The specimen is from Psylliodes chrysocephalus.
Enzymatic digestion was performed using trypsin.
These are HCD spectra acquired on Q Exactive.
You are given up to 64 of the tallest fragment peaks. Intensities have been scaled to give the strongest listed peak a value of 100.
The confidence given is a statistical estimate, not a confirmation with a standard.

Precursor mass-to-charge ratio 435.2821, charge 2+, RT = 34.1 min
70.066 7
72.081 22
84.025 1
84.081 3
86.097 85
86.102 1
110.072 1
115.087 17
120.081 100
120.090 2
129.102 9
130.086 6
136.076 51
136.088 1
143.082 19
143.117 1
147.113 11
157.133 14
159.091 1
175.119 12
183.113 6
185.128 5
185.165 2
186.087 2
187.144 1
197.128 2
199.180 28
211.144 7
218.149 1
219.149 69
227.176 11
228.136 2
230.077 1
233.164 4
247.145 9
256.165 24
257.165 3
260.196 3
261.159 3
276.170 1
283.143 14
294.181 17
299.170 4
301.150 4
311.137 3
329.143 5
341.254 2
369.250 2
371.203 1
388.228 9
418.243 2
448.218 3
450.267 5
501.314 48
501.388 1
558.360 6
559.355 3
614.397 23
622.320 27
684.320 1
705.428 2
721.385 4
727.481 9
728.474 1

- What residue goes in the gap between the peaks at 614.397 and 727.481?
  The separation is 113.084, consistent with leucine or isoleucine (L/I) at residue mass 113.084.

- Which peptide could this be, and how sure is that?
  AALIINVR (0.98)

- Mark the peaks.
  175.119	y1
388.228	y3
501.314	y4
614.397	y5
727.481	y6
143.082	b2
256.165	b3
369.250	b4
371.203	y3-NH3
115.087	a2
341.254	a4
72.081	imm. V
86.097	imm. L/I

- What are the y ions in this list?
  y1, y3, y4, y5 and y6.